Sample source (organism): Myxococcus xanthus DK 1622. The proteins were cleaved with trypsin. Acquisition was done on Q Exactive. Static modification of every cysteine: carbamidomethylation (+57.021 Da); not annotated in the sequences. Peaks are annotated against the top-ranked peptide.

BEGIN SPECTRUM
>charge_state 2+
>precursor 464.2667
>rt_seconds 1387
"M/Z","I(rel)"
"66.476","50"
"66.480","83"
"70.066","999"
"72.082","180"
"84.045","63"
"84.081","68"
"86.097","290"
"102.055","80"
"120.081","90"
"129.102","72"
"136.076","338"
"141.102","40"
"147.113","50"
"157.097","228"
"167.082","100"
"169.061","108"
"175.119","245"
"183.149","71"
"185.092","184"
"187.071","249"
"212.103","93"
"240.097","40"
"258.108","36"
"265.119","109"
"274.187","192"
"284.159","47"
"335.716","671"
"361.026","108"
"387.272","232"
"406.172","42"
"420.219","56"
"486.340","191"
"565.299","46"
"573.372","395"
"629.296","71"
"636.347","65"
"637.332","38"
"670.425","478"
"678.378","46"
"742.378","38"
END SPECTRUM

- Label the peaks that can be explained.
  175.12: y1
274.19: y2
387.27: y3
486.34: y4
573.37: y5
670.43: y6
335.72: y6²⁺
187.07: b2
258.11: b3
169.06: b2-H2O
240.10: b3-H2O
102.06: a1
157.10: internal PS-CO
167.08: internal PS-H2O
185.09: internal PS
284.16: internal PSV
70.07: immonium P
72.08: immonium V
84.05: immonium E-H2O
86.10: immonium L/I

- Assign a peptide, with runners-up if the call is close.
  EGAPSVLVR, probability 99%

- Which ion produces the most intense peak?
  m/z 70.066 is immonium P: the immonium ion of proline.

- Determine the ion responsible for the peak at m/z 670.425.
  The peak at m/z 670.425 comes from y6, that is, the last 6 residues (PSVLVR), charge 1+.

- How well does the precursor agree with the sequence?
  The mass error is +0.3 ppm, as the calculated m/z is 464.2665.